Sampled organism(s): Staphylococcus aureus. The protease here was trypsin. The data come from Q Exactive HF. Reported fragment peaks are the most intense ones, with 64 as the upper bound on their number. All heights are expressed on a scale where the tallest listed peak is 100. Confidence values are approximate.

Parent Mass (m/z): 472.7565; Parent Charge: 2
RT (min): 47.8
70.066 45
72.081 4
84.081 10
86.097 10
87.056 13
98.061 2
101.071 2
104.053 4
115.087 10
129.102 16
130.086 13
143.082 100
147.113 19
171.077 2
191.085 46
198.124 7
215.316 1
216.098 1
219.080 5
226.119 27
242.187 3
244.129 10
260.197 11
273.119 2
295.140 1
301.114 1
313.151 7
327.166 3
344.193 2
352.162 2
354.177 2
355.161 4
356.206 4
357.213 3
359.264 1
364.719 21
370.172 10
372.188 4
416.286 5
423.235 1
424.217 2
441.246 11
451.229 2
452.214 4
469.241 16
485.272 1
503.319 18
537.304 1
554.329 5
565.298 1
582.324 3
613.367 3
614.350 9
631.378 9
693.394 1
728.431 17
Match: TPNKLDEK
Confidence: high
Modified residues: none
Formula: C40H69N11O15
Calculated mass: 943.4975 Da
Precursor error: +1.0 ppm
Explained intensity: 31%
Bond coverage: 4 of 7
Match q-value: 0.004
Measured neutral mass: 943.498 Da
Termini: one end was not made by the enzyme
Matched peaks: [(70.066, "P immonium"), (84.081, "K-NH3 immonium"), (86.097, "L/I immonium"), (87.056, "N immonium"), (129.102, "y1-H2O"), (130.086, "y1-NH3"), (147.113, "y1"), (295.140, "b3-H2O"), (313.151, "b3"), (357.213, "int KLD"), (423.235, "b4-H2O"), (424.217, "b4-NH3"), (441.246, "b4"), (537.304, "b5-NH3"), (554.329, "b5"), (614.350, "y5-H2O")]